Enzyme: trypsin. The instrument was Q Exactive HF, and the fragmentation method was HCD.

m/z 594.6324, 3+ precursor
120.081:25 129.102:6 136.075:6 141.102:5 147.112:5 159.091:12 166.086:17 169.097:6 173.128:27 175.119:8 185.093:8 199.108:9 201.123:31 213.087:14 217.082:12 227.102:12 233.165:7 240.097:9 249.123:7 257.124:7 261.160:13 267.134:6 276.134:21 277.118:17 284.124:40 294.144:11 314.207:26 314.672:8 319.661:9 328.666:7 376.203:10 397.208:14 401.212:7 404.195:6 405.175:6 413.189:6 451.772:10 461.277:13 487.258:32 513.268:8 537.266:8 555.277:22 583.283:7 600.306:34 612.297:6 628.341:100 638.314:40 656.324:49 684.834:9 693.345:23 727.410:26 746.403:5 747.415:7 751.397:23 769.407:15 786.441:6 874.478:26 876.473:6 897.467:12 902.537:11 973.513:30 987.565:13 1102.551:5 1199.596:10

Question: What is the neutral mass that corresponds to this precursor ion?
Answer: First m/z − 1.00728, then × 3: 1780.875 Da.

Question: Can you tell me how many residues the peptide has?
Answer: Its length is 15 residues.

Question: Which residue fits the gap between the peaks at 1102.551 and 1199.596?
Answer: Gap: 97.045 | Match: proline (P) | Residue mass: 97.053

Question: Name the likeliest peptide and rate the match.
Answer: DPALWPEPEAFKPER
Confidence in the match: 99%
Other possibilities: -

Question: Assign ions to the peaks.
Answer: 120.081 [immonium F] | 159.091 [immonium W] | 175.119 [y1] | 185.093 [a2] | 213.087 [b2] | 284.124 [b3] | 397.208 [b4] | 401.212 [y3] | 487.258 [y8++] | 583.283 [b5] | 600.306 [y10++] | 684.834 [y11-NH3++] | 693.345 [y11++] | 747.415 [y6] | 973.513 [y8] | 1102.551 [y9] | 1199.596 [y10]
Another precursor seems to contribute: SILFVPTSAPR (2+, m/z 594.34): 201.123 [b2] | 314.207 [b3] | 461.277 [b4] | 628.341 [y6] | 727.410 [y7] | 874.478 [y8] | 987.565 [y9]